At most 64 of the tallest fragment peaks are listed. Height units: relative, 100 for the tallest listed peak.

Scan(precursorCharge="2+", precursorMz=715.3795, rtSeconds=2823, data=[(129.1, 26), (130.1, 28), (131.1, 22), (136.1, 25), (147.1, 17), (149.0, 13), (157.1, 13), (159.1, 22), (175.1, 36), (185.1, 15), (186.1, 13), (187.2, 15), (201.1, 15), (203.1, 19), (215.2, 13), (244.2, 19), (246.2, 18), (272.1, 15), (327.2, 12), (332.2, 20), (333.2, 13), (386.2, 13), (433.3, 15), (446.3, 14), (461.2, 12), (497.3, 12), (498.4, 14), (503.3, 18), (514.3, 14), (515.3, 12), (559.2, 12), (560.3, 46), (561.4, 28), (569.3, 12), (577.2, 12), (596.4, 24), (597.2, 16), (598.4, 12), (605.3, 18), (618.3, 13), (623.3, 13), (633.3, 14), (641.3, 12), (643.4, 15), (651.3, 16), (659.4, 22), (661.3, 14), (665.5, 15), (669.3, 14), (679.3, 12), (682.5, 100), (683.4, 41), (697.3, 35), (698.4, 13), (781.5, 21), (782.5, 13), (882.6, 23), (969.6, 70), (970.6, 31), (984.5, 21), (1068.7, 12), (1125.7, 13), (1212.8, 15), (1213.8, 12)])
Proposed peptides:
1. GC[Carbamidomethyl]SGVSTVPSPLLR (firm)
Modifications: carbamidomethylation on C2; Chemical formula: C60H104N18O20S; Intensity explained: 36%; Bonds covered: 9 of 13; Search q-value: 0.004; Protein match: 3-hydroxyacyl-CoA dehydrogenase C-terminal domain-containing protein (Tb10.6k15.1930, Q38AB1); Taxon: Trypanosoma brucei; Measured neutral mass: 1428.744 Da
Annotation:
mz,ion
157.1,y1-18
175.1,y1
433.3,a5
461.2,b5
498.4,y4
665.5,y6-17
682.5,y6
683.4,y6 isotope
781.5,y7
782.5,y7 isotope
882.6,y8
969.6,y9
970.6,y9 isotope
1068.7,y10
1125.7,y11
1212.8,y12
1213.8,y12 isotope

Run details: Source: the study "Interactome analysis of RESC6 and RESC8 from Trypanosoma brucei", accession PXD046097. In terms of species, the sample is from Trypanosoma brucei. Biotin labelling (100 µM, 20 min), mitochondrial isolation, streptavidin bead pulldown, SDS-aided on-bead precipitation and trypsin digestion; nano-LC on a 65 cm CSH C18 column, Orbitrap Fusion Lumos, DDA with HCD and ion trap MS2. Sample conditions: strain: procyclic form 29-13; material: mitochondrial extract; extract: streptavidin pulldown of biotinylated proteins; genotype: RESC6-TurboID, RESC14 RNAi. The enzyme used for digestion was trypsin. Instrument: Orbitrap Fusion Lumos, HCD. Expect fragment mass errors of up to 0.5 m/z.